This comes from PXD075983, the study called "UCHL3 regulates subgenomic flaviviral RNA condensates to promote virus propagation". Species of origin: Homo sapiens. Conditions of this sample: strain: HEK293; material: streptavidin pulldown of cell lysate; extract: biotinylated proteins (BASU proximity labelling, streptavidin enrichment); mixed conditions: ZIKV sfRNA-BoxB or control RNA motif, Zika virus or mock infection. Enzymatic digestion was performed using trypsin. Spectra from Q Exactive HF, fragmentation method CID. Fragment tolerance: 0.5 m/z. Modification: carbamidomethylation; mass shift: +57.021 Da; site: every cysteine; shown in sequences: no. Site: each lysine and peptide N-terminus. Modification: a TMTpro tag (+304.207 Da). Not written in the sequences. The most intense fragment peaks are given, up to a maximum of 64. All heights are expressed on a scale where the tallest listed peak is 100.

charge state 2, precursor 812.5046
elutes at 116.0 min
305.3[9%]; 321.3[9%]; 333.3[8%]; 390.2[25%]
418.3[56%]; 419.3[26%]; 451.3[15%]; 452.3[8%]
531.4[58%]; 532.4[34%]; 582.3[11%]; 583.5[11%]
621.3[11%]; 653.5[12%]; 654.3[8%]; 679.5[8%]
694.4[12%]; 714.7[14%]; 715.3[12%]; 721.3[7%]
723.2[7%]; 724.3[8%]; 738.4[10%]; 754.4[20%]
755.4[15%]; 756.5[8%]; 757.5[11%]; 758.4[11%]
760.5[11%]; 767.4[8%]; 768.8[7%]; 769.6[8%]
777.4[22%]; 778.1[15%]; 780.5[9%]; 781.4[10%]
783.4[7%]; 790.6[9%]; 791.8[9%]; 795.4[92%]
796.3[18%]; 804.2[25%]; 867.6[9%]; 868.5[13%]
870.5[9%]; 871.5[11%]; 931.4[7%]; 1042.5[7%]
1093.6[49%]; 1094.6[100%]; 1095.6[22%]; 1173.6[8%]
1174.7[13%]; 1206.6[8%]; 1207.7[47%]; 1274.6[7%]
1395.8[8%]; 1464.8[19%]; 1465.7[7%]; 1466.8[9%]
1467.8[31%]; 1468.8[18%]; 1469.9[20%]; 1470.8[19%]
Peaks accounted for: y1 (451.3) | y2 (582.3) | y3 (653.5) | y4 (754.4) | y5 (867.6) | y7 (1093.6) | y8 (1206.6) | b1 (418.3) | b2 (531.4) | b4 (757.5) | b5 (870.5) | b8 (1173.6) | a1 (390.2)
Match: IIPEITAMK
How sure: high, 99%
PTMs: only the fixed ones
Calculated mass: 1622.9926 Da
Error: +1.2 ppm
Bond coverage: 7 of 8
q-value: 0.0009
Protein match: DNA topoisomerase 2-beta (TOP2B, Q02880)
Precursor neutral mass: 1622.995 Da